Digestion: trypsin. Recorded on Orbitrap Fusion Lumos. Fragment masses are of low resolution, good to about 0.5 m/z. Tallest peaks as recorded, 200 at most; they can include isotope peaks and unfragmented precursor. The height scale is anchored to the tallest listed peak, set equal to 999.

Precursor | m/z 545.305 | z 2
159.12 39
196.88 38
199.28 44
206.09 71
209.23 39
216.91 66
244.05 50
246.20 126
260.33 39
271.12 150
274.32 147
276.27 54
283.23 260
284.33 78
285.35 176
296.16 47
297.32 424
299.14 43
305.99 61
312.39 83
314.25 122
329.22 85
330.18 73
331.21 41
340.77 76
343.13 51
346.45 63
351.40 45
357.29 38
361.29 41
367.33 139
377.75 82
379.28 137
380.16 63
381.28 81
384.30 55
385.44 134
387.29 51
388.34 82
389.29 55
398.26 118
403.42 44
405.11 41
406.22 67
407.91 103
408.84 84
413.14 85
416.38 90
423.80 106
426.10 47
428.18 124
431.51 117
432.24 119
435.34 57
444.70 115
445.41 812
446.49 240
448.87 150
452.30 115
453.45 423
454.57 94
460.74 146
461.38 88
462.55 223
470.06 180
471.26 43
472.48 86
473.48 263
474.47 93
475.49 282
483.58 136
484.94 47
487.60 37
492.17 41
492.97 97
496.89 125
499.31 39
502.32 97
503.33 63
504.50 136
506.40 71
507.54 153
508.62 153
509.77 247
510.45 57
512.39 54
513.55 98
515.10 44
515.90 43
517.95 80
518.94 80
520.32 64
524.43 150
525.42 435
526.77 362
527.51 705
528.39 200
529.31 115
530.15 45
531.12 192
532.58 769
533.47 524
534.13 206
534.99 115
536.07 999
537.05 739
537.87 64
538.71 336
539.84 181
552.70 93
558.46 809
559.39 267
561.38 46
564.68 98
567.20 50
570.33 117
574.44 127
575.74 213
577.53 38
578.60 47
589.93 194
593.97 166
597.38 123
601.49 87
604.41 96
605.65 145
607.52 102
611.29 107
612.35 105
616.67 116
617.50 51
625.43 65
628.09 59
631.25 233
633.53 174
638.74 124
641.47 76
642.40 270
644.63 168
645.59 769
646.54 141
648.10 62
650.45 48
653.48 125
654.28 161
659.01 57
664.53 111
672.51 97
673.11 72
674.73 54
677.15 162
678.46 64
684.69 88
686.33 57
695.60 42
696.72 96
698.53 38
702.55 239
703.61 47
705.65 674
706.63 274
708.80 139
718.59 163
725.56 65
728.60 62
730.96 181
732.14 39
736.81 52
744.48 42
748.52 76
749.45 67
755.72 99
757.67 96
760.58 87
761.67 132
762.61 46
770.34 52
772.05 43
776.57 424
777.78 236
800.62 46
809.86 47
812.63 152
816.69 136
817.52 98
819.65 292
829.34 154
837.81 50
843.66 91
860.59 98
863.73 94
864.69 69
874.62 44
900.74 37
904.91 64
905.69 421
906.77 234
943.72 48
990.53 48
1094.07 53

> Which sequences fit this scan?
ALEAFIGNVR - 0.99

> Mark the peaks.
- y2, 274.32
- b3, 314.25
- b4-H2O, 367.33
- b4, 385.44
- y3, 388.34
- y4, 445.41
- y4 iso1, 446.49
- y8^2+, 453.45
- b5, 532.58
- precursor-H2O^2+, 536.07
- y5, 558.46
- y5 iso1, 559.39
- b6, 645.59
- b6 iso1, 646.54
- b7, 702.55
- b7 iso1, 703.61
- y6, 705.65
- y6 iso1, 706.63
- y7, 776.57
- b8, 816.69
- y8, 905.69
- y8 iso1, 906.77

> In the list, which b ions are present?
b3, b4, b5, b6, b7 and b8.

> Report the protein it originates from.
Sialate O-acetylesterase domain-containing protein (SELMODRAFT_122285, D8SPS0), residues 165 to 174.

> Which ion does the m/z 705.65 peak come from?
m/z 705.65 is labelled y6, which refers to the last 6 residues (FIGNVR), charge 1+.